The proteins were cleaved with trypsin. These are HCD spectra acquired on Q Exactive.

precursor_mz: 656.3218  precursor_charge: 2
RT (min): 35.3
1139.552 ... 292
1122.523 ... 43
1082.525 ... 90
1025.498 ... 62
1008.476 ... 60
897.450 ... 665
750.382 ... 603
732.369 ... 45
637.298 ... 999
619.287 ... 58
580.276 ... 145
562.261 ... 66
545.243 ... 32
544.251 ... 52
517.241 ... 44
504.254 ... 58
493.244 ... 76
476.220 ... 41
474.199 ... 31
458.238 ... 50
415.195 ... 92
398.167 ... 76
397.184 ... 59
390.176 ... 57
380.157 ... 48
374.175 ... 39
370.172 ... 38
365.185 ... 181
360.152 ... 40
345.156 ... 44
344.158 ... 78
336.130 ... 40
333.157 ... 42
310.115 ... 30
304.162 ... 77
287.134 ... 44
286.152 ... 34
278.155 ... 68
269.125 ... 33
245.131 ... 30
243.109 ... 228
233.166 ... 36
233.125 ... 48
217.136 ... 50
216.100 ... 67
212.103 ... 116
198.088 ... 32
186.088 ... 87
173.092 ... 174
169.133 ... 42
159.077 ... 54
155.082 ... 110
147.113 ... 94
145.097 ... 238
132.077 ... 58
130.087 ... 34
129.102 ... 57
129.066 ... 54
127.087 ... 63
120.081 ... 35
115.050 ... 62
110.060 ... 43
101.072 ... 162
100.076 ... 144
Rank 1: ATGGQFIGSQSMK (very high, 99%)
Precursor error: +0.1 ppm; Intensity explained: 83%; Bond coverage: 11 of 12; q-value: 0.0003; Neutral mass: 1310.629 Da; Residues the ladder does not order: A1-T2
Ions assigned: 147.11 (y(1)), 278.16 (y(2)), 365.19 (y(3)), 493.24 (y(4)), 580.28 (y(5)), 637.30 (y(6)), 750.38 (y(7)), 897.45 (y(8)), 1082.53 (y(10)), 1139.55 (y(11)), 173.09 (b(2)), 287.13 (b(4)), 415.20 (b(5)), 562.26 (b(6)), 732.37 (b(8)), 129.10 (y(1)-18), 130.09 (y(1)-17), 476.22 (y(4)-17), 619.29 (y(6)-18), 1008.48 (y(9)-17), 504.25 (y(9)-18^2), 1122.52 (y(11)-17), 155.08 (b(2)-18), 212.10 (b(3)-18), 269.13 (b(4)-18), 397.18 (b(5)-18), 398.17 (b(5)-17), 544.25 (b(6)-18), 145.10 (a(2)), 115.05 (GG internal), 159.08 (TG internal), 186.09 (GQ internal), 198.09 (SQ-18 internal), 216.10 (SQ internal), 243.11 (GGQ internal), 333.16 (GQF internal), 344.16 (TGGQ internal), 360.15 (GSQS internal), 390.18 (GGQF internal), 101.07 (Q immonium), 120.08 (F immonium)